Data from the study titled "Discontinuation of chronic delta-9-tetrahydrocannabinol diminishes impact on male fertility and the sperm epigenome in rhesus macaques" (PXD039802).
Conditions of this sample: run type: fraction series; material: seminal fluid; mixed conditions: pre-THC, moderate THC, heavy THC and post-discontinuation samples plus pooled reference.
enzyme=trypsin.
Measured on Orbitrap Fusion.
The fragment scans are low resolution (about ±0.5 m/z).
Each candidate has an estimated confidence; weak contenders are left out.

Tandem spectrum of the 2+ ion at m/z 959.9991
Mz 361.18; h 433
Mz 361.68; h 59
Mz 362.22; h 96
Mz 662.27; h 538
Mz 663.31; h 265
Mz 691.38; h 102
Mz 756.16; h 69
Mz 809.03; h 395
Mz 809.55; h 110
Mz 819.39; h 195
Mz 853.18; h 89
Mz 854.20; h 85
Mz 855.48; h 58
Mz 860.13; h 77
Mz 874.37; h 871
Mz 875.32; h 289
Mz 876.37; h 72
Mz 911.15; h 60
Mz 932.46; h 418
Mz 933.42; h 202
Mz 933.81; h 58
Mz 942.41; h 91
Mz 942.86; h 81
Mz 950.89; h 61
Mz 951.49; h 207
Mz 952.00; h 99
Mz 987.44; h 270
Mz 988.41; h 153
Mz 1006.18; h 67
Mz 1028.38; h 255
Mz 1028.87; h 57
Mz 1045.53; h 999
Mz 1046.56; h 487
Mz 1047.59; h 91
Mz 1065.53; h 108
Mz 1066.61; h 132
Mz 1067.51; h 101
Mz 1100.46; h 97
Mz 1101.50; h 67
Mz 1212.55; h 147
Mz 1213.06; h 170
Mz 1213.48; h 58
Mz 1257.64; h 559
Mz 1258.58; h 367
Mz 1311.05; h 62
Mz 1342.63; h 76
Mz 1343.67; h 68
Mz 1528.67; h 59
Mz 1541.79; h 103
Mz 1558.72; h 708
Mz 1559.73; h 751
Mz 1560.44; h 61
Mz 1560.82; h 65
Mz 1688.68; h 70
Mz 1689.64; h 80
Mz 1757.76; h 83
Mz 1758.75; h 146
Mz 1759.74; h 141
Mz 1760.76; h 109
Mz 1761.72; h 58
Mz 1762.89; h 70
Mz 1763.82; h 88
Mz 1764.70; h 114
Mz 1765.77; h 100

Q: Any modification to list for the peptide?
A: Yes (a TMTpro tag on the N-terminus).

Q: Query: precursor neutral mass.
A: The neutral mass is 1917.984 Da, from (m/z − 1.00728) × 2.

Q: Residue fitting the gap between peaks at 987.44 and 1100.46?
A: Gap of 113.02 observed, consistent with residue mass 113.08 for leucine or isoleucine (L/I).

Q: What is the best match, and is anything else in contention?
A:
1. [TMTpro]-SNANQILPDSVDWR (prob. 0.99)

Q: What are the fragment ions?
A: 1045.53 = b7; 874.37 = y7; 1559.73 = b12 isotope; 1558.72 = b12; 1257.64 = b9; 662.27 = y5; 1046.56 = b7 isotope; 361.18 = y2; 932.46 = b6; 1258.58 = b9 isotope; 875.32 = y7 isotope; 987.44 = y8; 933.42 = b6 isotope; 819.39 = b5; 988.41 = y8 isotope; 1541.79 = b12-NH3; 691.38 = b4; 1100.46 = y9; 1342.63 = y11; 1343.67 = y11 isotope; 1101.50 = y9 isotope; 950.89 = prec-H2O++

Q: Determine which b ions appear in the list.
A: b4, b5, b6, b7, b9 and b12.